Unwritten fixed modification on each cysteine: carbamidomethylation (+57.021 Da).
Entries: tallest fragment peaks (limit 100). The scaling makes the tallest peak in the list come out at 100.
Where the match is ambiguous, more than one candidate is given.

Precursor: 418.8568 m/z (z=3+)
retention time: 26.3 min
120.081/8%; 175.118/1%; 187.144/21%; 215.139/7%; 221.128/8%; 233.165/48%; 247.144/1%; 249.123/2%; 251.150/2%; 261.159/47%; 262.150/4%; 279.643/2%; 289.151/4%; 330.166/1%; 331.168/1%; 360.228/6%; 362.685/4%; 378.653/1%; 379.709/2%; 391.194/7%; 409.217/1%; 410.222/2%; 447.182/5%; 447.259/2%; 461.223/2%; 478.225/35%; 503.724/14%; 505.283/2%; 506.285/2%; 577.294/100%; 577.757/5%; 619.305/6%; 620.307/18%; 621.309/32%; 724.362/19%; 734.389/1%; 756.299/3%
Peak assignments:
ion	m/z
immonium F	120.08
a2	221.13
b2	249.12
y6²⁺	378.65
y7²⁺	447.18
y8²⁺	503.72
y6	756.30
Sequence: TFLHYDCGNK (fairly high, 90%)
Modified residues: only the fixed ones; Monoisotopic mass: 1253.5499 Da; Precursor error: -1.1 ppm; Backbone bonds with an ion: 3 of 9; Measured neutral mass: 1253.549 Da; Order not shown by the fragments: T1-F2, Y5-K10
Probable second peptide in the scan: LFVSESR, charge 2, m/z 419.23; its peaks: y1 175.12, b2 261.16, y2 262.15, b3 360.23, y3 391.19, b4 447.26, y4 478.23, y5 577.29, y6 724.36

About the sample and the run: Sample conditions: run type: standard. Fragmentation by HCD. No biological sample was used; the peptides were synthesised.